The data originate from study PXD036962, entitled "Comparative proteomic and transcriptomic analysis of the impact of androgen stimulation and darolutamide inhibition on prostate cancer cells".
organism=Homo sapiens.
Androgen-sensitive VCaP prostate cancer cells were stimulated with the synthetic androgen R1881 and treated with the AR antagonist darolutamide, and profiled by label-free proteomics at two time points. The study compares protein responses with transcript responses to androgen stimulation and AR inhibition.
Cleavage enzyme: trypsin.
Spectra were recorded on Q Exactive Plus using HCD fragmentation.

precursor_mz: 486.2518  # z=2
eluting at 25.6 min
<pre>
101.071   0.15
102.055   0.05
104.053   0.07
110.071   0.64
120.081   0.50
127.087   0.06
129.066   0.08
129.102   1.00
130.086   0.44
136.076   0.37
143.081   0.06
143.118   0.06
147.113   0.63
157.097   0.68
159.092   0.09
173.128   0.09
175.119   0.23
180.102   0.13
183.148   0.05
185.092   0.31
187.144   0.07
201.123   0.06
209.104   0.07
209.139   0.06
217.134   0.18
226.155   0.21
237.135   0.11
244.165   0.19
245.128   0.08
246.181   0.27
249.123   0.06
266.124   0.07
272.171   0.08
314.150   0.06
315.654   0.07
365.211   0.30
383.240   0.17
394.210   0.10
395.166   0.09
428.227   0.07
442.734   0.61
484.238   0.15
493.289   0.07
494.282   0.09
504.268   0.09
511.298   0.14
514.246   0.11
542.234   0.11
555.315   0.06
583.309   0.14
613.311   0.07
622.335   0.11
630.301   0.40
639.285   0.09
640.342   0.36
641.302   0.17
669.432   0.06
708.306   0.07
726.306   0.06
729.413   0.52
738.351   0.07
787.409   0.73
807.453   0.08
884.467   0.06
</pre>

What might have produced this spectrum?
SPFEQHVK 99%

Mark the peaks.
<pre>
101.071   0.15 immonium Q
102.055   0.05 immonium E
104.053   0.07 unknown
110.071   0.64 immonium H
120.081   0.50 immonium F
127.087   0.06 unknown
129.066   0.08 unknown
129.102   1.00 y(1)-H2O
130.086   0.44 y(1)-NH3
136.076   0.37 unknown
143.081   0.06 unknown
143.118   0.06 unknown
147.113   0.63 y(1)
157.097   0.68 a(2)
159.092   0.09 unknown
173.128   0.09 unknown
175.119   0.23 unknown
180.102   0.13 unknown
183.148   0.05 unknown
185.092   0.31 b(2)
187.144   0.07 unknown
201.123   0.06 unknown
209.104   0.07 unknown
209.139   0.06 internal HV-CO
217.134   0.18 internal PF-CO
226.155   0.21 unknown
237.135   0.11 internal HV
244.165   0.19 unknown
245.128   0.08 internal PF
246.181   0.27 y(2)
249.123   0.06 unknown
266.124   0.07 internal QH
272.171   0.08 unknown
314.150   0.06 b(3)-H2O
315.654   0.07 unknown
365.211   0.30 unknown
383.240   0.17 y(3)
394.210   0.10 y(6)++
395.166   0.09 internal EQH
428.227   0.07 unknown
442.734   0.61 y(7)++
484.238   0.15 unknown
493.289   0.07 y(4)-H2O
494.282   0.09 unknown
504.268   0.09 unknown
511.298   0.14 y(4)
514.246   0.11 unknown
542.234   0.11 internal FEQH
555.315   0.06 unknown
583.309   0.14 unknown
613.311   0.07 unknown
622.335   0.11 y(5)-H2O
630.301   0.40 unknown
639.285   0.09 internal PFEQH
640.342   0.36 y(5)
641.302   0.17 unknown
669.432   0.06 unknown
708.306   0.07 b(6)-H2O
726.306   0.06 unknown
729.413   0.52 unknown
738.351   0.07 internal PFEQHV
787.409   0.73 y(6)
807.453   0.08 unknown
884.467   0.06 y(7)
</pre>